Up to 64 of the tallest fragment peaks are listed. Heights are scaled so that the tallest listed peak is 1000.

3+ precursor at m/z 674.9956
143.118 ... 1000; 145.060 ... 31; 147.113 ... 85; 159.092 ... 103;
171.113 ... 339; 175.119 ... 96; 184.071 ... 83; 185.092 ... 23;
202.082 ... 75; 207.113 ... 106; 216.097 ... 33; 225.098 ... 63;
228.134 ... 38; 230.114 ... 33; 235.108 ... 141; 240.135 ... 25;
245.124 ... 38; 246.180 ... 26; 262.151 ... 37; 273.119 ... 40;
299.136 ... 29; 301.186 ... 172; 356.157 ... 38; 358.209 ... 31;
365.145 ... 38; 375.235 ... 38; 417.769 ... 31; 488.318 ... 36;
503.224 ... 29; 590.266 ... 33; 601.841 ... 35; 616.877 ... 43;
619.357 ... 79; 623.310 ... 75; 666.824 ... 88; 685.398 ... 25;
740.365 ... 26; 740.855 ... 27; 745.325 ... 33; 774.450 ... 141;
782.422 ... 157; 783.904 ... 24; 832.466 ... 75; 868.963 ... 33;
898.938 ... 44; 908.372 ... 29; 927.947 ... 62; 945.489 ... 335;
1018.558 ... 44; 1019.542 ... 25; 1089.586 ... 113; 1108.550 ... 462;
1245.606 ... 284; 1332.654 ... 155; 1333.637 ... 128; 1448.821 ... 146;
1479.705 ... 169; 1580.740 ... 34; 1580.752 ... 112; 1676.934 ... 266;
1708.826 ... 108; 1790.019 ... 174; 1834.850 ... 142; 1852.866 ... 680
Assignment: AVGSGATFSHYYYMILSR (99%)
Mods: none; Monoisotopic mass: 2021.9669 Da; Mass error: -1.0 ppm; Share of listed intensity explained: 71%; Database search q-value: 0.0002; Measured neutral mass: 2021.965 Da
Peak assignments: a2 (143.118), int GS (145.060), b2 (171.113), y1 (175.119), int GSG-H2O (184.071), int GSG (202.082), int FS-CO (207.113), int SGA (216.097), int SH (225.098), b3 (228.134), int GAT (230.114), int FS (235.108), y2-NH3 (245.124), y2 (262.151), int GSGA (273.119), y3-NH3 (358.209), y3 (375.235), y4 (488.318), y5 (619.357), y9^2 (623.310), y10^2 (666.824), y11^2 (740.365), y6 (782.422), y7 (945.489), y8 (1108.550), y9 (1245.606), y10 (1332.654), y11 (1479.705), y12 (1580.752), y14 (1708.826), y16-H2O (1834.850), y16 (1852.866)

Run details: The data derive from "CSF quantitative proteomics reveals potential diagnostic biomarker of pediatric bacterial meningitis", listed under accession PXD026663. Species: Homo sapiens. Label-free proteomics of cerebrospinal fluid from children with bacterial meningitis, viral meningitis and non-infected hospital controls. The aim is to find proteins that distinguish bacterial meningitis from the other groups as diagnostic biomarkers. Experimental condition: material: cerebrospinal fluid. Protein digestion was performed with trypsin. The peptides were measured on Q Exactive. Where isotope peaks gave a fragment's charge, it was converted to its singly charged m/z.